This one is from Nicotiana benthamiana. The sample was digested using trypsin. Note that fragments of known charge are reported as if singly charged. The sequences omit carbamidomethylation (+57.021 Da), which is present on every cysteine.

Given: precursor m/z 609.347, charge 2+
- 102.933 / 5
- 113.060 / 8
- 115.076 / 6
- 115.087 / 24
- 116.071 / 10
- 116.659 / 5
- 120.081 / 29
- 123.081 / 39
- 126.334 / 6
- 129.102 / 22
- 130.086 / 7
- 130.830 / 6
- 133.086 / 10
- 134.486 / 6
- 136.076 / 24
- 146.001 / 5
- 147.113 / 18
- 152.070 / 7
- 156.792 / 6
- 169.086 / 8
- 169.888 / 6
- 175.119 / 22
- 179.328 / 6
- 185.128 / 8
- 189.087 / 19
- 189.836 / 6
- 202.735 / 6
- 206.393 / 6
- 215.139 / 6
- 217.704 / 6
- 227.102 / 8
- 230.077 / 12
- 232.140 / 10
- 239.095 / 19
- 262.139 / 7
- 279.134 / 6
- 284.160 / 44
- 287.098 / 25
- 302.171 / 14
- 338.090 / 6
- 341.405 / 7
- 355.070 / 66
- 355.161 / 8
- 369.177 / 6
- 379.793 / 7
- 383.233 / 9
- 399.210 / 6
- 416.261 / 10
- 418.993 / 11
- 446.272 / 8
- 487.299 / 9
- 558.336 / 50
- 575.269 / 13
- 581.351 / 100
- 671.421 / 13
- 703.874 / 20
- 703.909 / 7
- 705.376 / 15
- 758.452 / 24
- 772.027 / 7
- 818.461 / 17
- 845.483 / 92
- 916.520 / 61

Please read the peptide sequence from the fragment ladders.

The precursor's neutral mass is 1216.679 Da, given m/z 609.347 and charge 2+.

In the y series, reading runs from the C-terminus and begins at water plus a proton (19.018):
y1 175.119: +156.101 = R
y2 232.140: +57.021 = G
y4 416.261: +184.121 = a gap that fits A + L/I (order open)
y5 487.299: +71.038 = A
y6 558.336: +71.037 = A
y7 671.421: +113.085 = L/I
y8 758.452: +87.031 = S
y9 845.483: +87.031 = S
y10 916.520: +71.037 = A
Difference between MH+ and the last y ion: 301.17 = a stretch of undetermined residues

b series, reading in from the N-terminus, initial value a proton (1.007):
b2 189.087: +188.080 = a gap that fits G + M, or S + T (order open)
b3 302.171: +113.084 = L/I

These singly charged ions give only part of the sequence: [188.080 Da]LASSLAA[184.121 Da]GR. L stands for leucine or isoleucine, which have the same mass.

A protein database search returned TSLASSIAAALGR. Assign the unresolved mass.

- TS: calculated 188.080, observed 188.080
- AL: calculated 184.121, observed 184.121
Peptide mass: 1216.678 Da (calculated).

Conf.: very high, 99%
Fragment matches: 175.119 [y1], 189.087 [b2], 232.140 [y2], 284.160 [b3-18], 302.171 [b3], 416.261 [y4], 487.299 [y5], 558.336 [y6], 671.421 [y7], 758.452 [y8], 845.483 [y9], 916.520 [y10]